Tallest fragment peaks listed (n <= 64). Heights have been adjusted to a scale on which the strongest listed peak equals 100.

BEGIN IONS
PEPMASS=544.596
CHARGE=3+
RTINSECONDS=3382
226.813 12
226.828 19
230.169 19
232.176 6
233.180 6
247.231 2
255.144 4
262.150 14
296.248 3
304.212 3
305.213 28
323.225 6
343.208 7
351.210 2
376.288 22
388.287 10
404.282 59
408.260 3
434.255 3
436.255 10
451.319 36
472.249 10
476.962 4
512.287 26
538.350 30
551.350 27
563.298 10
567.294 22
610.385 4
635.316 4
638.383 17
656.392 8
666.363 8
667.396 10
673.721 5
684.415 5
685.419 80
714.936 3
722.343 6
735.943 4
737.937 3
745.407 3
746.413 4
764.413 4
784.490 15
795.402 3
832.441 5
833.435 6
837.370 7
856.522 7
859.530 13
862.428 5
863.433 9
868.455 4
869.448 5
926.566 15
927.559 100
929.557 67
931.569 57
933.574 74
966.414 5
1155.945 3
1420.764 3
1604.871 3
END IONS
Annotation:
| m/z | ion |
|---|---|
| 343.208 | y3 +APR |
| 472.249 | y4 +E |
| 635.316 | y5 +Y |
| 722.343 | y6 +S |
| 837.370 | y7 +D |
| 966.414 | y8 +E |
| 436.255 | b1 +(tmtpro)-M |
| 567.294 | b2 +M |
| 666.363 | b3 +V |
| 795.402 | b4 +E |
| 255.144 | y2-NH3 |
| 408.260 | a1 |
| 305.213 | intact tag |
Top candidate: (tmtpro)-MMVEDSYEAPR
Confidence: 90%
Molecular formula: C63[13C]7H111N15[15N]2O23S2
Calculated mass: 1630.7656 Da
Bond coverage: 8 of 10
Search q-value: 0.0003
Measured neutral mass: 1630.766 Da
Stretches of unproven order: A9-R11

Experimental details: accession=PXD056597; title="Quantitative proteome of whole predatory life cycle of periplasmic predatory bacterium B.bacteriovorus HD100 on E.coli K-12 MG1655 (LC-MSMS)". Organism(s): Bdellovibrio bacteriovorus HD100. Peptides were produced with trypsin as the protease. Data acquired on Orbitrap Fusion Lumos.